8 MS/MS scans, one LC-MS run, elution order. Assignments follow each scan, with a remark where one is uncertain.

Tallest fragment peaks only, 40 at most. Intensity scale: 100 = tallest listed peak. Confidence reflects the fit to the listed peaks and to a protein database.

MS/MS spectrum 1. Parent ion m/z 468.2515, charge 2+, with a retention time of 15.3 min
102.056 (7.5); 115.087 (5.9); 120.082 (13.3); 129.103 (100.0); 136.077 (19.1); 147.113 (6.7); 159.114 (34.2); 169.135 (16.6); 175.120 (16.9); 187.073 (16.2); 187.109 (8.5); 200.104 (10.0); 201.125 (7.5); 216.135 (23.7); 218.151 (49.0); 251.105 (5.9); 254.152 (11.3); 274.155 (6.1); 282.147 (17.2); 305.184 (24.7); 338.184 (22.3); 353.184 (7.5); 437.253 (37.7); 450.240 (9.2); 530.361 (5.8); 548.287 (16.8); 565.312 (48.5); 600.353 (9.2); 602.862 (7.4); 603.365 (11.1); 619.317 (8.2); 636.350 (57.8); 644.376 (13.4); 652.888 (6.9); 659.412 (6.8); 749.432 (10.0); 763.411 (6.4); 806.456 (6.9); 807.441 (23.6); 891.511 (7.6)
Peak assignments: a1 (102.06), imm. Y (136.08), y1 (175.12), b2 (187.07), internal-AQ (200.10), b3-H2O (282.15), y2 (338.18), b4-H2O (353.18), y3 (437.25), y4-NH3 (548.29), y4 (565.31), y5-NH3 (619.32), y5 (636.35), y6 (749.43), y7 (806.46)
Matches:
1) EGLAQVYR - 0.99
Mods: none
Theoretical neutral mass: 934.4872 Da
Intensity explained: 42%
Bonds covered: 7 of 7
Protein's organism: Acididesulfobacillus acetoxydans
Observed mass: 934.488 Da

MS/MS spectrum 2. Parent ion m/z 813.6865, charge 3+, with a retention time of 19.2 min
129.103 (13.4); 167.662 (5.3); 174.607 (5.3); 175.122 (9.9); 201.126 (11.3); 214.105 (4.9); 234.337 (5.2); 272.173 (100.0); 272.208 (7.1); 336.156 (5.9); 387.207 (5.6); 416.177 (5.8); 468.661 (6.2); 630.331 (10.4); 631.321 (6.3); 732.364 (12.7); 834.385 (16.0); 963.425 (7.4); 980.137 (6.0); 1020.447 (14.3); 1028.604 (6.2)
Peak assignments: y1 (175.12), a2 (201.13), y2 (272.17), b6 (732.36), y8 (834.39), y9 (963.43), y10 (1020.45)
Matches:
1) DLKDLM[+15.9949]QEGDEEGEGM[+15.9949]SGVDPR - 0.90
Mods: oxidation on M6 and oxidation on M16
Theoretical neutral mass: 2438.0213 Da
Intensity explained: 65%
Bonds covered: 6 of 21
Protein's organism: Acididesulfobacillus acetoxydans
Observed mass: 2438.038 Da

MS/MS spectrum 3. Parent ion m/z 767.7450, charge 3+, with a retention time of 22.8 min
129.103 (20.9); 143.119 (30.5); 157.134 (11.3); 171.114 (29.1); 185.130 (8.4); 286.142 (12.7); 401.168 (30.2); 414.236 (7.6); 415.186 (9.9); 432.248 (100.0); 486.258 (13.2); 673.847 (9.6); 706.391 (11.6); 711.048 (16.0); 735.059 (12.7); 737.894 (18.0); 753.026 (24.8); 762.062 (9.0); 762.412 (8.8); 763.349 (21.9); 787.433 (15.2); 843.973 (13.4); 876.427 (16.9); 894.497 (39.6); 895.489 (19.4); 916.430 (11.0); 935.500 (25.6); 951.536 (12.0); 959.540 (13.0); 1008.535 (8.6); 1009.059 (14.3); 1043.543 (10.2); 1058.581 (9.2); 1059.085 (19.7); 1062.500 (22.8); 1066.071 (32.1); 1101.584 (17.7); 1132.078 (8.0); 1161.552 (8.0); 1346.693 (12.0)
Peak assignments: y1-H2O (129.10), a2 (143.12), b2 (171.11), b3 (286.14), b4 (401.17), y4-H2O (414.24), internal-ADDI (415.19), y4 (432.25), y13²⁺ (673.85), y20³⁺ (711.05), y14²⁺ (737.89), prec-NH3³⁺ (762.06), y7 (763.35), y15²⁺ (787.43), y16²⁺ (843.97), y8 (876.43), y17²⁺ (894.50), b18²⁺ (935.50), y10 (1062.50), y20²⁺ (1066.07), y21²⁺ (1101.58), y11 (1161.55), y13 (1346.69)
Matches:
1) VADDITLVKGKVGEISEDPSTK - 0.99
Mods: none
Theoretical neutral mass: 2300.2111 Da
Intensity explained: 71%
Bonds covered: 14 of 21
Protein's organism: Acididesulfobacillus acetoxydans
Observed mass: 2300.213 Da

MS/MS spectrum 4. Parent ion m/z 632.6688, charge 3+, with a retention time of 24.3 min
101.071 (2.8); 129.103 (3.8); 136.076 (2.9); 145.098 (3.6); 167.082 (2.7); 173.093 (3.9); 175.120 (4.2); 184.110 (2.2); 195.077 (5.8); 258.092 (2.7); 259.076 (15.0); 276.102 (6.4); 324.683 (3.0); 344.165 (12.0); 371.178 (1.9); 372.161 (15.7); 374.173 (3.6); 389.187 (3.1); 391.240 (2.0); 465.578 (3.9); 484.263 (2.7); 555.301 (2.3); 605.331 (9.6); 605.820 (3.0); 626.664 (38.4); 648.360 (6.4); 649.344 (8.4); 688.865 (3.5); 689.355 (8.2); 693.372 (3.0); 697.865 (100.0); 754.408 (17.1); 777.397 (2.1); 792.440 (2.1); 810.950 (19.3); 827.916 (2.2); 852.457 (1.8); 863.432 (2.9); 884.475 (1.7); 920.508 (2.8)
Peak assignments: a1 (101.07), imm. Y (136.08), y1 (175.12), b2-H2O (258.09), b2-NH3 (259.08), b2 (276.10), y5²⁺ (324.68), b3-H2O (371.18), b3-NH3 (372.16), b3 (389.19), b4-H2O (484.26), y9²⁺ (555.30), y10²⁺ (605.82), prec-H2O³⁺ (626.66), y5 (648.36), y11²⁺ (649.34), y12-H2O²⁺ (688.87), y12-NH3²⁺ (689.36), y12²⁺ (697.87), y13²⁺ (754.41), y14²⁺ (810.95), y15²⁺ (884.48)
Matches:
1) QM[+15.9949]ILPSTYGQIPGYRR - 0.99
Mods: oxidation on M2
Theoretical neutral mass: 1894.9724 Da
Intensity explained: 79%
Bonds covered: 9 of 15
Protein's organism: Acididesulfobacillus acetoxydans
Observed mass: 1894.985 Da

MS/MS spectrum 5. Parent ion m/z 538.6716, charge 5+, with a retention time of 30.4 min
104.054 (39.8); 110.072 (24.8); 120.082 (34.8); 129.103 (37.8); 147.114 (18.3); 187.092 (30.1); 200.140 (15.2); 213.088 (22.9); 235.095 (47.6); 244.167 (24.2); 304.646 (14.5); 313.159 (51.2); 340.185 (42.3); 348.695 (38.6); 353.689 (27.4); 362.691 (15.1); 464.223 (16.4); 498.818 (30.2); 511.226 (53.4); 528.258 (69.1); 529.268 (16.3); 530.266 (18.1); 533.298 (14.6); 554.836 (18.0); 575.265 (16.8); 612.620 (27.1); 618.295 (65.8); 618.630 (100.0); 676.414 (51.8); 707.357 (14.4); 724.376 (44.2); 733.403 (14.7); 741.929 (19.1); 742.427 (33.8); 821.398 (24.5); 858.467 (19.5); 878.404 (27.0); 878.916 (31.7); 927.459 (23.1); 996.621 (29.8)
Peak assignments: imm. H (110.07), imm. F (120.08), b5-NH3²⁺ (304.65), b5²⁺ (313.16), b6-H2O²⁺ (353.69), b6²⁺ (362.69), b4-NH3 (511.23), b4 (528.26), y16³⁺ (618.30), y16³⁺ iso1 (618.63), b6-NH3 (707.36), b6 (724.38), y7 (858.47), y15²⁺ (878.40)
Matches:
1) QERNPVIPDASGHDEWFHKLNSL - 0.90
Mods: none
Theoretical neutral mass: 2688.3045 Da
Intensity explained: 44%
Bonds covered: 6 of 22
Protein's organism: Acididesulfobacillus acetoxydans
Observed mass: 2688.322 Da

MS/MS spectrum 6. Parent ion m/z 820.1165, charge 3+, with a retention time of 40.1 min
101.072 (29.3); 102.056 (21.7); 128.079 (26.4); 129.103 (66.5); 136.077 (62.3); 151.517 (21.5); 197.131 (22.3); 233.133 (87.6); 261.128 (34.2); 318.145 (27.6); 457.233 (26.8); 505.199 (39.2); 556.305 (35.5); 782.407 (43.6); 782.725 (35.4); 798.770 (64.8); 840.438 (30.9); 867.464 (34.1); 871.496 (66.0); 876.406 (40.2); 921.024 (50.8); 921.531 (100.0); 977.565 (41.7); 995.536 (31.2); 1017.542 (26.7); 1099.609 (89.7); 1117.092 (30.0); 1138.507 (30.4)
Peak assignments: imm. E (102.06), y1-H2O (129.10), b2-CH4SO (197.13), a2 (233.13), b2 (261.13), internal-DELV (457.23), b4 (505.20), y16²⁺ (871.50), y17²⁺ (921.02), y17²⁺ iso1 (921.53), y18²⁺ (977.57), y20²⁺ (1099.61)
Matches:
1) M[+15.9949]LDELVNLIADLKEKEAVEAAK - 0.60
Observed mass: 2457.328 Da

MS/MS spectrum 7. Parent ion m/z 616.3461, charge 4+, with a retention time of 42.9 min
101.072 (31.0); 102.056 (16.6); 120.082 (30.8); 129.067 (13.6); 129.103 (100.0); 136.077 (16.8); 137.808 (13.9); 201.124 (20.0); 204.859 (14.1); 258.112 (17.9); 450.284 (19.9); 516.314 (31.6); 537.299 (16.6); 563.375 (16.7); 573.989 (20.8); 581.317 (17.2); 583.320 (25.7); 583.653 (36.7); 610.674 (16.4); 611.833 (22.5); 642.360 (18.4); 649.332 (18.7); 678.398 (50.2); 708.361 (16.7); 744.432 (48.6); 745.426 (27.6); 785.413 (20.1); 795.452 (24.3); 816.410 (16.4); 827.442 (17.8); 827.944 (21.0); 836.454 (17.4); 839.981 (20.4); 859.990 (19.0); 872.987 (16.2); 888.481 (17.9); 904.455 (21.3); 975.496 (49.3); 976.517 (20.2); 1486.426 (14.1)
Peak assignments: imm. Q (101.07), imm. E (102.06), imm. F (120.08), y3 (450.28), y9-NH3²⁺ (537.30), y4 (563.38), y10²⁺ (581.32), prec-H2O⁴⁺ (611.83), b11-H2O²⁺ (642.36), y5 (678.40), b7 (785.41), b15-H2O²⁺ (827.44), b15-NH3²⁺ (827.94), b15²⁺ (836.45), y7-NH3 (888.48)
Matches:
1) KLGDEELFQKLAQGNIDLFKR - 0.90
Mods: none
Theoretical neutral mass: 2461.3329 Da
Intensity explained: 34%
Bonds covered: 6 of 20
Protein's organism: Acididesulfobacillus acetoxydans
Observed mass: 2461.355 Da
Likely co-fragmented peptide: GAEVYRDLAKEVLERV, 3+, precursor 616.34. Ions: b2 (129.07), b3 (258.11), y6 (744.43), b8 (904.46), b9 (975.50)

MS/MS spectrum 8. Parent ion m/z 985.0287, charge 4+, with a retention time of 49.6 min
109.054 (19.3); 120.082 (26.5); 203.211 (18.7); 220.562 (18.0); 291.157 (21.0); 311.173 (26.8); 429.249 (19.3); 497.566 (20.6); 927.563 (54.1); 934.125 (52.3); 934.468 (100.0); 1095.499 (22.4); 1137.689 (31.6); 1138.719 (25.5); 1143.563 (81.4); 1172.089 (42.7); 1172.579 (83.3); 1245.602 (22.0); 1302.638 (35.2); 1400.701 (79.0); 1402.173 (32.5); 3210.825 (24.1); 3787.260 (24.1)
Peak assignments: imm. F (120.08), internal-PVN (311.17), b9 (927.56), y26³⁺ (934.13), y26³⁺ iso1 (934.47), b11 (1137.69), y21²⁺ (1143.56), y22²⁺ (1172.09), y23²⁺ (1245.60), y24²⁺ (1302.64), y26²⁺ (1400.70)
Matches:
1) GIKLTSVEVPIPVNFGPAFEGETIRKGDTYVEFGGGR - 0.60
Observed mass: 3936.086 Da

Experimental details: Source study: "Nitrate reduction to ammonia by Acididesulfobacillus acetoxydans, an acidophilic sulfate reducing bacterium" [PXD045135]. Sample origin: Acididesulfobacillus acetoxydans. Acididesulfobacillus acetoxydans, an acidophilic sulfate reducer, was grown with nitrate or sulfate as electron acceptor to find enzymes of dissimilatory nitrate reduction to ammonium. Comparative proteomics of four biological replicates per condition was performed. Sample details: strain: DSM 29876; material: cells; medium: anoxic basal medium with glycerol and yeast extract; time: mid-exponential phase; treatment: sulfate as electron acceptor (20 mM sulfate). Digest: trypsin. Instrument: Orbitrap Exploris 480; fragmentation: HCD.